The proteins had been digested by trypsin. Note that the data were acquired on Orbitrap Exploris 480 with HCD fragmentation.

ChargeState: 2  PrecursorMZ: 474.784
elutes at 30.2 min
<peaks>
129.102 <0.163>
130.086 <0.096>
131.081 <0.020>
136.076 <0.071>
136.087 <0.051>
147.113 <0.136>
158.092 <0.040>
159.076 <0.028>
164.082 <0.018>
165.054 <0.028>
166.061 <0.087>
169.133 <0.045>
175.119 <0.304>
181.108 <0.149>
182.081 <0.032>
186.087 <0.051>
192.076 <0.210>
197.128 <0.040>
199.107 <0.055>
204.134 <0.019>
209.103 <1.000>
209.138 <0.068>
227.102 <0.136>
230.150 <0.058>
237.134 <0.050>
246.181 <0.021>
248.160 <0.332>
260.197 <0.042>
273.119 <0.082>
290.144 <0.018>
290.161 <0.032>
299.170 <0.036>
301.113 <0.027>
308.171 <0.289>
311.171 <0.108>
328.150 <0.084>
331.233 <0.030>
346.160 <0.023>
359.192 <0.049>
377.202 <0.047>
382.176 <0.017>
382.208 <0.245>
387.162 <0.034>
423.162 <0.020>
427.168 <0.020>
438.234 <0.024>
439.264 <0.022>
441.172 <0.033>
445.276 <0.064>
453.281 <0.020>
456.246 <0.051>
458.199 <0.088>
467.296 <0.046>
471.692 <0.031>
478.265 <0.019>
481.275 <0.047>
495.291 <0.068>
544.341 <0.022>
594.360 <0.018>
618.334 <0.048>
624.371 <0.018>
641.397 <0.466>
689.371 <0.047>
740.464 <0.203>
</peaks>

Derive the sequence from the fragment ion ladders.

Neutral precursor mass: 947.553 Da, from m/z 474.784 at charge 2+.

y series | from C-terminus | start H2O + H+ (19.018):
y1 147.113: +128.095 = K
y2 260.197: +113.084 = L/I
y3 331.233: +71.036 = A
y4 445.276: +114.043 = N
y5 544.341: +99.065 = V
y6 641.397: +97.056 = P
y7 740.464: +99.067 = V
Gap between the last y ion and the whole peptide (MH+): 208.10 = a mass that would fit A + H

b ions: N-terminus first, starting mass one proton (1.007):
b2 209.103: +208.096 = a mass that would fit A + H
b3 308.171: +99.068 = V
b? 618.334: +310.163 = an unread stretch
b? 689.371: +71.037 = A
MH+ less water exceeds the last b ion by 241.18, corresponding to a mass that would fit K + L/I

Combined: [208.096 Da]VPVNALK. These steps give only the mass of each gap. Mass does not tell L from I, so L stands for either.

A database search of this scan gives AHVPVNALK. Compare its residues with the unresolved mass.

208.096: AH, 208.096 by calculation
The whole peptide comes to 947.555 Da, against 947.553 measured.

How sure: 0.99
Peaks accounted for:
y1	147.113
y2	260.197
y3	331.233
y4	445.276
y5	544.341
y6	641.397
y7	740.464
y8^2	439.264
b2	209.103
b3	308.171
b6	618.334
b7	689.371
y1-H2O	129.102
y1-NH3	130.086
y6-NH3	624.371
b3-H2O	290.161
a2	181.108
internal-NA-CO	158.092
internal-VP-CO	169.133
internal-NA	186.087
internal-VP	197.128
internal-HV-CO	209.138
internal-HV	237.134
internal-NAL	299.170
internal-PVN	311.171
internal-PVNA	382.208
internal-PVNAL	495.291